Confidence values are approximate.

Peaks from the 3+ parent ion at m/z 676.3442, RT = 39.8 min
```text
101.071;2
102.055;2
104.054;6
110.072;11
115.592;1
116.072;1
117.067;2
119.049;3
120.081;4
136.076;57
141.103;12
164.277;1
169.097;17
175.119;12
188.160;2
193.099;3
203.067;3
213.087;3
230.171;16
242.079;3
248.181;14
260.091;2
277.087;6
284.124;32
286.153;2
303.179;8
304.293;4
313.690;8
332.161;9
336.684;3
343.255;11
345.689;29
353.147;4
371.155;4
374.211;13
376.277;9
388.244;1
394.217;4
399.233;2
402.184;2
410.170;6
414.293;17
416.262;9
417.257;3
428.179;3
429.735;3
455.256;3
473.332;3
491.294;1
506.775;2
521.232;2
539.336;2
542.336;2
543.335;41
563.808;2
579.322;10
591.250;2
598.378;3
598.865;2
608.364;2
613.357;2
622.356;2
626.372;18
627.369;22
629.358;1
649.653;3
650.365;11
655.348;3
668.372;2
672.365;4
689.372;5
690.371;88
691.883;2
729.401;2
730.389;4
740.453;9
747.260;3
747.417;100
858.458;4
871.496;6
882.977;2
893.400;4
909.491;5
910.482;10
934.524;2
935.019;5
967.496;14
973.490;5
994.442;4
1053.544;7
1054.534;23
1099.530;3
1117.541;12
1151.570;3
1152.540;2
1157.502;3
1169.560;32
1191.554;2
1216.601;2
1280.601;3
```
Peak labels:
175.12 y1 +R
303.18 y3 +GA
416.26 y4 +L
579.32 y5 +Y
650.37 y6 +A
747.42 y7 +P
374.21 y7++
910.48 y8 +Y
967.50 y9 +G
1054.53 y10 +S
1169.56 y11 +D
343.26 b1 +[TMT6plex]-L
414.29 b2 +A
543.34 b3 +E
690.37 b4 +M[Oxidation]
858.46 b6 +PA
973.49 b7 +D
1117.54 b9 +SG
1280.60 b10 +Y
286.15 y3-NH3
399.23 y4-NH3
730.39 y7-NH3
1152.54 y11-NH3
626.37 b4-CH4SO
672.37 b4-H2O
909.49 b7-CH4SO
1053.54 b9-CH4SO
1099.53 b9-H2O
1216.60 b10-CH4SO
141.10 int PA-CO
169.10 int PA
203.07 int DS
242.08 int DSG-H2O
260.09 int DSG
277.09 int EM[Oxidation]
284.12 int PAD
332.16 int YPA
371.16 int PADS
428.18 int PADSG
102.06 immonium E
104.05 immonium M
136.08 immonium Y
230.17 cleaved tag
Leading candidate: [TMT6plex]-LAEM[Oxidation]PADSGYPAYLGAR
Match probability: 0.99
Also possible: n/a
PTMs: a TMT 6/10/11-plex tag on the N-terminus and oxidation on M4
Molecular formula: C87[13C]4H140N21[15N]O28S
Precursor mass error: +3.7 ppm
Cleavages seen: 14 of 16
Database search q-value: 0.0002
Order not shown by the fragments: P5-A6, G15-A16

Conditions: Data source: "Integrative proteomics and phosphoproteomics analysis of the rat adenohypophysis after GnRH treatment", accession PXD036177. The analysed material came from Rattus norvegicus. The sample: material: adenohypophysis; multiplexed conditions: negative control and GnRH (gonadorelin) treated. The protease used was trypsin. MS/MS on Q Exactive HF, fragmentation by HCD.